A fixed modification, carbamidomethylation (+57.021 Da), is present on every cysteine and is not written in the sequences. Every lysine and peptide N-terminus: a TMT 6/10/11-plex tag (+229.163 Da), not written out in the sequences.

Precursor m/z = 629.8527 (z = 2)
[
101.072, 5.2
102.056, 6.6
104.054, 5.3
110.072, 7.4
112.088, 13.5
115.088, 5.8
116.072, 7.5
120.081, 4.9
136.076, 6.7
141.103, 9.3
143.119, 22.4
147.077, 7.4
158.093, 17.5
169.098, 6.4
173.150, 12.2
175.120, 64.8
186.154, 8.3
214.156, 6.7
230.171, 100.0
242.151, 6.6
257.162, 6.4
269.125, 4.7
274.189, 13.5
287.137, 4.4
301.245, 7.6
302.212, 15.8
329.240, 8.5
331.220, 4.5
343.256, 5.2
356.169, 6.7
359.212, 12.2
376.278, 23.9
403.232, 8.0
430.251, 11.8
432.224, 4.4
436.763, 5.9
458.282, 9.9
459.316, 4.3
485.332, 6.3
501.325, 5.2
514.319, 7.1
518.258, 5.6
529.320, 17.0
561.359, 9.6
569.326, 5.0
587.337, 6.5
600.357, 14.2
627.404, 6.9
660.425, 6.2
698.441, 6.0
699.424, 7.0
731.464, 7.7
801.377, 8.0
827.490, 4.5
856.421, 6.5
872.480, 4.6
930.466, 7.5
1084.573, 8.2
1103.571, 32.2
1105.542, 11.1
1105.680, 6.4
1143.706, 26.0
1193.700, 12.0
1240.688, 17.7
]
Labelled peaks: y1 at 175.120, y3 at 432.224, y8 at 930.466, b1 at 329.240, b3 at 514.319, b4 at 627.404, b5 at 698.441, b6 at 827.490, b8 at 1084.573, y1-17 at 158.093, y2-17 at 287.137, a1 at 301.245, immonium Q at 101.072, immonium E at 102.056, immonium R-17 at 112.088, intact tag at 230.171
Proposed peptide: VNALAEQER
Confidence: 99%
Alternatives: nothing close
Modifications: only the fixed ones
Chemical formula: C50[13C]4H92N15[15N]O18
Cleavages seen: 6 of 8
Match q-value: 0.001
Source protein: DNA ligase (ligA, Q0KA11)
Species: Cupriavidus necator
Precursor neutral mass: 1257.691 Da
Order not fixed by the main ion series: N2-A3, Q7-E8

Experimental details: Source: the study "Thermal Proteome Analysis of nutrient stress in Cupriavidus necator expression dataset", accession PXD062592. Source species: Cupriavidus necator H16. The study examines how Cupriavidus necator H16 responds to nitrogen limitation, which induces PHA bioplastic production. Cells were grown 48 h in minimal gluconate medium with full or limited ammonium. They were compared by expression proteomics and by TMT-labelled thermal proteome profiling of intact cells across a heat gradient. Enzyme: trypsin. Instrument: Q Exactive. The software merged each recognised isotope cluster into one peak at charge 1.